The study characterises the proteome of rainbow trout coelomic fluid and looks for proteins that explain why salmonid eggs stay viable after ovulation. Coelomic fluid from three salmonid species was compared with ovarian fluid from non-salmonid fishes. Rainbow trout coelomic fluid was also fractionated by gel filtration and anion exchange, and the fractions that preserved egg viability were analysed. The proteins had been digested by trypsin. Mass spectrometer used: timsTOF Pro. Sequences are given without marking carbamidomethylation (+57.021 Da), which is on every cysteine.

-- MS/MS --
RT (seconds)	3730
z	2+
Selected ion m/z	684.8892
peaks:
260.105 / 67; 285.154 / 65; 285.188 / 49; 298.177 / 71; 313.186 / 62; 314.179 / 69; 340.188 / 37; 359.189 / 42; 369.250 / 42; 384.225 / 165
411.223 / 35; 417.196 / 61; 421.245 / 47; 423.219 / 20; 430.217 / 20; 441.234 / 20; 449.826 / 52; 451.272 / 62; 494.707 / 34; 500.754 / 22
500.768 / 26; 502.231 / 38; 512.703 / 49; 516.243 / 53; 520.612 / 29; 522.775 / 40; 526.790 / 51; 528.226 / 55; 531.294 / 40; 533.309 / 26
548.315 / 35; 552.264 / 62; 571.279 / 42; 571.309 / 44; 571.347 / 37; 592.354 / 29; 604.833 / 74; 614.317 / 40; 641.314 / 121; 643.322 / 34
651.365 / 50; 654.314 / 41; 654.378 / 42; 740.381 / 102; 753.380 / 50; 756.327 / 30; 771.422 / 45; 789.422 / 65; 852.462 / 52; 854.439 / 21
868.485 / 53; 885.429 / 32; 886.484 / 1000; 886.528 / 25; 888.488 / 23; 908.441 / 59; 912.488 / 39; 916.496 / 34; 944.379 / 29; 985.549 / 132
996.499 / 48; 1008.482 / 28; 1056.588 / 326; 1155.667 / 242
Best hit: NVVAVPEITEAVK, probability 0.90
Modified residues: none | Mass error: -1.6 ppm | Bond coverage: 5 of 12
Peak labels: 789.422: y7, 886.484: y8, 985.549: y9, 1056.588: y10, 1155.667: y11, 313.186: b3, 384.225: b4, 771.422: y7-H2O, 868.485: y8-H2O, 285.188: a3, 340.188: internal-PEI, 369.250: internal-VVAV, 441.234: internal-PEIT, 641.314: internal-PEITEA